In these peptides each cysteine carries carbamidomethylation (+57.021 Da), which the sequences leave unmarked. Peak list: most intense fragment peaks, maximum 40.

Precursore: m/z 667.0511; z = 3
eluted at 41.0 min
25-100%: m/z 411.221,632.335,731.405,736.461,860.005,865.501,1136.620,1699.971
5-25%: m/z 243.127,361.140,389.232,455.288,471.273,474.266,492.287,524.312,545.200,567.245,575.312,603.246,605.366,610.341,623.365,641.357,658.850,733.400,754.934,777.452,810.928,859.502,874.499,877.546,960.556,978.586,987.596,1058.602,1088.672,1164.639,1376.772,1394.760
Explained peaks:
int(EAPI): 411.22
y9(2+): 471.27
y4: 474.27
b5: 492.29
y5: 575.31
b6: 605.37
y6: 632.34
y7: 731.41
b15-17(2+): 754.93
y16(2+): 859.50
b10: 1058.60
y13-18: 1376.77
y13: 1394.76
y16-18: 1699.97
ID: (-17.03)-QAVPLIRPEAPIVGTGLER
Reliability: 0.90
Modifications: cyclisation to pyroglutamate on the N-terminus | Formula: C90H151N25O26 | Matched intensity: 47% | Bonds covered: 8 of 18 | Neutral mass: 1998.131 Da | Residues the ladder does not order: Q1-V3, P4-L5, R7-A10, P11-I12, G16-R19

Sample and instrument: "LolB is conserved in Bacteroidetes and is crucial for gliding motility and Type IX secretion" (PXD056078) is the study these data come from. The sample originates from Flavobacterium johnsoniae. Enzyme: trypsin. The measurements were made on timsTOF Pro.